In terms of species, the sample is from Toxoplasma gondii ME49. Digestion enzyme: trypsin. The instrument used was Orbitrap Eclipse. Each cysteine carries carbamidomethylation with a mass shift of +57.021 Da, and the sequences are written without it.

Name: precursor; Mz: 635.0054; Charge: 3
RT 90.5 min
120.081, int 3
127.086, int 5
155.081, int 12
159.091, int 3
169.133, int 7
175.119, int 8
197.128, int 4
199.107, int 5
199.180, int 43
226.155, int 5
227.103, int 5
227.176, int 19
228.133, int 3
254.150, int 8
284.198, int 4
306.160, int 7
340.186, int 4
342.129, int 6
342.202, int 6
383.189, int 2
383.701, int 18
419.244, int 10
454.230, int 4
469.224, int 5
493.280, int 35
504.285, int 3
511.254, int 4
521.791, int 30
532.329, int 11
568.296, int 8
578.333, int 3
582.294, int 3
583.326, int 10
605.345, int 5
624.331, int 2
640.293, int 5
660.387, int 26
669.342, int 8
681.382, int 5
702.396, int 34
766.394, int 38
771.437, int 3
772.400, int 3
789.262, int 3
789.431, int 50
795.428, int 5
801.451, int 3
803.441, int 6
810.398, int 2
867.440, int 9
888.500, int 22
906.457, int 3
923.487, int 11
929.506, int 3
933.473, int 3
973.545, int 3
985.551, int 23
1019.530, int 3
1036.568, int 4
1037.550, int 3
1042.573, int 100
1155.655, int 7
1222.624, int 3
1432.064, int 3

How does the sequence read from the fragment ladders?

At charge 3+, a precursor m/z of 635.0054 gives a neutral mass of 1901.994 Da.

y series, C-terminal residue first, counted from water plus a proton (19.018):
y1 175.119: +156.101 = R
y3 469.224: +294.105 = perhaps F + M(+15.99), or M + Y (order unknown)
y5 669.342: +200.118 = perhaps L/I + S, or T + V (order unknown)
y6 766.394: +97.052 = P
y7 867.440: +101.046 = T
y9 1037.550: +170.110 = perhaps A + V, or G + L/I (order unknown)
y11 1222.624: +185.074 = perhaps A + N, or G + Q (order unknown)
What is left from the last y ion to MH+: 680.38 = a gap (residues unknown)

b-ion series, N-terminus onward, starting at 1.007 (a proton):
b2 227.176: +226.169 = possibly L/I + L/I
b3 342.202: +115.026 = D
b5 568.296: +226.094 = perhaps E + P (order unknown)
b6 681.382: +113.086 = L/I
b7 795.428: +114.046 = N
b ion 923.487: +128.059 = perhaps Q, or A + G (order unknown)
b ion 1036.568: +113.081 = L/I

The complement of y 1037.550 lies 71.03 from b 795.428: A
The complement of y 1037.550 lies 57.03 from b 923.487: G

Putting the steps together: [226.169]D[226.094]LNAGLTP[200.118][294.105]R. This is not a full sequence. L = Leu or Ile.

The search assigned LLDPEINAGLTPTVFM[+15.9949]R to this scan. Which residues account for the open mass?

Gap 226.169 -> LL (226.168)
Gap 226.094 -> PE (226.095)
Gap 200.118 -> TV (200.116)
Gap 294.105 -> FM[+15.9949] (294.104)
Calculated mass 1901.992 Da; observed 1901.994 Da.

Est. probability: 99%
Assigned peaks: a_2 = 199.180; y_6 = 766.394; y_6-CH4SO = 702.396; b_2 = 227.176; y_6 2+ = 383.701; b_9 = 923.487; y_7 = 867.440; y_1 = 175.119; y_5 = 669.342; b_5 = 568.296; y_7-CH4SO = 803.441; internal DPE = 342.129; b_3 = 342.202; b_7 = 795.428; y_5-CH4SO = 605.345; y_3 = 469.224; b_6 = 681.382; internal PEI = 340.186; b_10 = 1036.568; internal PEIN = 454.230; y_9 = 1037.550; b_10-NH3 = 1019.530; b_9-NH3 = 906.457; y_11 = 1222.624; immonium F = 120.081; y_9-CH4SO = 973.545; y_14-H2O 2+ = 772.400
Probable second peptide in the scan: LLGPVEQILMR, charge 2, m/z 634.87; its peaks: b_3 = 284.198; y_2 = 306.160; y_3 = 419.244; y_4 = 532.329; y_5 = 660.387; y_6 = 789.431; y_7 = 888.500; y_8 = 985.551; y_9 = 1042.573; y_10 = 1155.655